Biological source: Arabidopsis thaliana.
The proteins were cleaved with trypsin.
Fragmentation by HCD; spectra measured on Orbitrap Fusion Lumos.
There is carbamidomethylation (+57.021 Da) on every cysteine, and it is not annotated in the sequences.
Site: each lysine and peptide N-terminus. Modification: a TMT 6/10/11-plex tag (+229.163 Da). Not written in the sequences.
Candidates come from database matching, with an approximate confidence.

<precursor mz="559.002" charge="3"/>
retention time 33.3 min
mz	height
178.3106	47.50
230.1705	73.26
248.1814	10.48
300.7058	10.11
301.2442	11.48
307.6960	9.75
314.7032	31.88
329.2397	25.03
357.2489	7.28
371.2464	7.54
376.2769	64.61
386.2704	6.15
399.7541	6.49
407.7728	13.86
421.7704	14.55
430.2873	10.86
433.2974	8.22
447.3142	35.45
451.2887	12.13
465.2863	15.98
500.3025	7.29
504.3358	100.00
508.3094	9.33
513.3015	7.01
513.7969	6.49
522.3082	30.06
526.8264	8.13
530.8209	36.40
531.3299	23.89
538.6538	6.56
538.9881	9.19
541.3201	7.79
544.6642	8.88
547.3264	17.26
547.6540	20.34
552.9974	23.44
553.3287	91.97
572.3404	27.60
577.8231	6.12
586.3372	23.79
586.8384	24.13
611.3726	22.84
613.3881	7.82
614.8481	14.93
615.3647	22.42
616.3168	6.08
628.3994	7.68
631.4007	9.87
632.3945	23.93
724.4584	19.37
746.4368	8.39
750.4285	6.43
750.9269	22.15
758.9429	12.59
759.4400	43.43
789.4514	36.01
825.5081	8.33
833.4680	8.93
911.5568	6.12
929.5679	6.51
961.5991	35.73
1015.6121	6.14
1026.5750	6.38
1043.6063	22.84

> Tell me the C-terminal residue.
Lysine, symbol K.

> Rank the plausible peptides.
- RLEITSNQGAK, very strong

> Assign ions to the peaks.
504.3358 y3, 553.3287 precursor-17^3+, 230.1705 whole tag, 376.2769 y1, 447.3142 y2, 314.7032 b3^2+, 522.3082 b7^2+, 586.8384 b8^2+ isotope, 632.3945 y4, 586.3372 b8^2+, 552.9974 precursor-18^3+, 611.3726 b3-17, 1043.6063 b7, 615.3647 y4-17, 724.4584 b4-17, 465.2863 b6^2+, 614.8481 b9^2+, 421.7704 b5^2+, 430.2873 y2-17, 833.4680 y6, 746.4368 y5, 825.5081 b5-17, 628.3994 b3, 371.2464 b4^2+, 513.3015 b7-18^2+, 929.5679 b6, 513.7969 b7-17^2+, 1026.5750 b7-17, 386.2704 b1, 1015.6121 a7, 577.8231 b8-17^2+, 911.5568 b6-18